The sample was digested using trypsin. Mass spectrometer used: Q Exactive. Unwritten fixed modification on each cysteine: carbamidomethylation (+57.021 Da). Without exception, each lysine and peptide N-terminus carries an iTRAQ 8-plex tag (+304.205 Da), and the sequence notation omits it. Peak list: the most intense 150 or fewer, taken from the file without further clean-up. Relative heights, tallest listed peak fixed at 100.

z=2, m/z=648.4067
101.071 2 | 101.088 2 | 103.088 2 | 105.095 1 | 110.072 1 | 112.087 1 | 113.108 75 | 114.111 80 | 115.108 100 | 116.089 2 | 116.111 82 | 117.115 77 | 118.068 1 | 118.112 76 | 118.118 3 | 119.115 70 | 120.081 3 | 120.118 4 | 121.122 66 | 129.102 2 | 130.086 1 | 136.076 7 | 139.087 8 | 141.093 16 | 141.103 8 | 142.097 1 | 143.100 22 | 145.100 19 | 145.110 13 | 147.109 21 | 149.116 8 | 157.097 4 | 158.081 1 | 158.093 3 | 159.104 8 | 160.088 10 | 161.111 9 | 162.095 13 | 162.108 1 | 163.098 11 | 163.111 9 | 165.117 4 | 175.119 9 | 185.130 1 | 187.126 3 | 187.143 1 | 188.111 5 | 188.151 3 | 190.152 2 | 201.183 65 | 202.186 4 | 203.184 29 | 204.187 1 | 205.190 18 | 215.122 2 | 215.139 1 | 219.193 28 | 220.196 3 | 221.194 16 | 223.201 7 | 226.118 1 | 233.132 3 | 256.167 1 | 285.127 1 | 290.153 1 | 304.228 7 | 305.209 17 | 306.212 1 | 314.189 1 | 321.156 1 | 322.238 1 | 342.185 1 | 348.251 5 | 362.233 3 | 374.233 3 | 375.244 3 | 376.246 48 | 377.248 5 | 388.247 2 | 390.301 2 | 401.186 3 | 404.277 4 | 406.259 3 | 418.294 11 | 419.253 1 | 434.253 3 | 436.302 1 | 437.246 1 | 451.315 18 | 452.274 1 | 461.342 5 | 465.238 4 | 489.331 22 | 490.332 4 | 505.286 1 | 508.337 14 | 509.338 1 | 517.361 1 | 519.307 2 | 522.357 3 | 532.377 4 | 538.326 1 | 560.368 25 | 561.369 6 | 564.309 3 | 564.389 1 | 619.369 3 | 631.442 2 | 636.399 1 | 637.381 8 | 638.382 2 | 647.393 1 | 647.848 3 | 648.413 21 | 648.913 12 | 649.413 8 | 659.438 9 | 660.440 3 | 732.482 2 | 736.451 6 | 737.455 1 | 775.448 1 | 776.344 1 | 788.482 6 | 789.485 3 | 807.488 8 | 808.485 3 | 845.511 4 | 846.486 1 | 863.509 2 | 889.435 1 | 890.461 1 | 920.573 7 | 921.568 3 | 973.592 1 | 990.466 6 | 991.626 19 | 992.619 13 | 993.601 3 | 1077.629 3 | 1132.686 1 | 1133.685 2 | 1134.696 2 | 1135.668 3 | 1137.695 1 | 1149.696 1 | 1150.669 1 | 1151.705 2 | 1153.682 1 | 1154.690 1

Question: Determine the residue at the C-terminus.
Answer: Lysine, written K.

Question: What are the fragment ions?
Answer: 451.315: y1+, 508.337: y2+, 637.381: y3+, 736.451: y4+, 807.488: y5+, 920.573: y6+, 376.246: b1+, 489.331: b2+, 560.368: b3+, 659.438: b4+, 788.482: b5+, 845.511: b6+, 619.369: y3-H2O+, 452.274: y6-NH3++, 348.251: a1+, 461.342: a2+, 532.377: a3+, 631.442: a4+, 648.413: precursor++, 305.209: cleaved tag, 113.108: reporter ion, 114.111: reporter ion, 115.108: reporter ion, 116.111: reporter ion, 117.115: reporter ion, 118.112: reporter ion, 118.118: reporter ion, 119.115: reporter ion, 120.118: reporter ion, 121.122: reporter ion, 306.212: cleaved tag M+1, 377.248: b1+ M+1, 490.332: b2+ M+1, 509.338: y2+ M+1, 561.369: b3+ M+1, 638.382: y3+ M+1, 648.913: precursor++ M+1, 649.413: precursor++ M+2, 660.440: b4+ M+1, 737.455: y4+ M+1, 789.485: b5+ M+1, 808.485: y5+ M+1, 921.568: y6+ M+1

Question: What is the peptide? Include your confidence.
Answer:
1) ALAVEGK (near certain, 99%)

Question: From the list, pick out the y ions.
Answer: y1, y2, y3, y4, y5 and y6.

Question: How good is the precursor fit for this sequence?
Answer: theoretical_mz=648.4108; error=-6.3 ppm.